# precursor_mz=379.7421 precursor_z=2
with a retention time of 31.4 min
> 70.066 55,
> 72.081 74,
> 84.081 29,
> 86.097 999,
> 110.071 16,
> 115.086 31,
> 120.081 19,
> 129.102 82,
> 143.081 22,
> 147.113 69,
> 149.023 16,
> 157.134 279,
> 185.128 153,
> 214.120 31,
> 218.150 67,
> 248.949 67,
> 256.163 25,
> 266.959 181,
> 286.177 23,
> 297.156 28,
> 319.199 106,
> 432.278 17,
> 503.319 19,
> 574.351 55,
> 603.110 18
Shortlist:
  LAAALTAK (confident, 99%)
Modified residues: none
Calculated mass: 757.4698 Da
Precursor mass error: -0.2 ppm
Intensity explained: 81%
Observed mass: 757.470 Da
Annotation: K-NH3 immonium (84.081), L/I immonium (86.097), internal AA-CO (115.086), y1-H2O+ (129.102), internal AA (143.081), y1+ (147.113), a2+ (157.134), b2+ (185.128), internal AAA (214.120), y2+ (218.150), b3+ (256.163), internal ALT (286.177), y3+ (319.199), y4+ (432.278), y5+ (503.319), y6+ (574.351)

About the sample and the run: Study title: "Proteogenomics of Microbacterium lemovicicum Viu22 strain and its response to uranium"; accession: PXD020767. Species sampled: Microbacterium sp. LEw-1055. Experimental condition: strain: Viu22. Proteolytic enzyme: trypsin. Instrument: Q Exactive HF.